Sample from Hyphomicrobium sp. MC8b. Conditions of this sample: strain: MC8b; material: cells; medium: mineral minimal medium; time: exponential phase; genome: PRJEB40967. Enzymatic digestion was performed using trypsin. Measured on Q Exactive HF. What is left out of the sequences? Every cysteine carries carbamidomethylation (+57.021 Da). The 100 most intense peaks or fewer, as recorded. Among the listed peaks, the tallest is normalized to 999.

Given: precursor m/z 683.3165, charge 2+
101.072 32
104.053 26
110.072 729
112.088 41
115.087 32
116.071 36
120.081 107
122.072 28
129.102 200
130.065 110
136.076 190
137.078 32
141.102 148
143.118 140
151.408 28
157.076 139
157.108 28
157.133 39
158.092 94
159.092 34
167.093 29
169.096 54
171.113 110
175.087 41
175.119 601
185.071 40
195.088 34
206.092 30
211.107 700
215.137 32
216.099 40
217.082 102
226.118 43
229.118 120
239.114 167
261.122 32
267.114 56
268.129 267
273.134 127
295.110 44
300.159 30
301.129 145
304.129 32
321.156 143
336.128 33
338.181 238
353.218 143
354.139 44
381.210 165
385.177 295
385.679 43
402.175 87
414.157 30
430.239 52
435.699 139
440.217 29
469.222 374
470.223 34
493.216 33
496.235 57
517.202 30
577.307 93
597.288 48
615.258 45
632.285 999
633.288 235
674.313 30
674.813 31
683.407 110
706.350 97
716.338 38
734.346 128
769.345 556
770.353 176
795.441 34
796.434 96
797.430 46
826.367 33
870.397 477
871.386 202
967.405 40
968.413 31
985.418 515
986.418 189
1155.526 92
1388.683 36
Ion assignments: 104.053 is imm. M, 110.072 is imm. H, 112.088 is imm. R-NH3, 136.076 is imm. Y, 137.078 is imm. Y 13C, 143.118 is internal GL-CO, 157.108 is y1-H2O+, 158.092 is y1-NH3+, 171.113 is internal GL, 175.119 is y1+, 211.107 is b2+, 217.082 is internal DT, 229.118 is internal LD, 239.114 is internal TH, 267.114 is internal YM-CO, 268.129 is b3+, 273.134 is internal HY-CO, 295.110 is internal YM, 301.129 is internal HY, 321.156 is y2-NH3+, 336.128 is internal DTH-H2O, 338.181 is y2+, 353.218 is a4+, 354.139 is internal DTH, 381.210 is b4+, 385.177 is y5++, 385.679 is y5++ 13C, 402.175 is internal THY, 435.699 is y6++, 469.222 is y3+, 470.223 is y3+ 13C, 493.216 is y7++, 496.235 is b5+, 517.202 is internal DTHY, 597.288 is b6+, 615.258 is y4-NH3+, 632.285 is y4+, 633.288 is y4+ 13C, 674.313 is prec-H2O++, 674.813 is prec-H2O++ 13C, 706.350 is a7+, 716.338 is b7-H2O+, 734.346 is b7+, 769.345 is y5+, 770.353 is y5+ 13C, 870.397 is y6+, 967.405 is y7-H2O+, 968.413 is y7-H2O+ 13C, 985.418 is y7+, 986.418 is y7+ 13C, 1155.526 is y9+
Proposed peptide: IN[Ammonia-loss]GLDTHYMYR
How sure: more likely than not
Precursor neutral mass: 1364.618 Da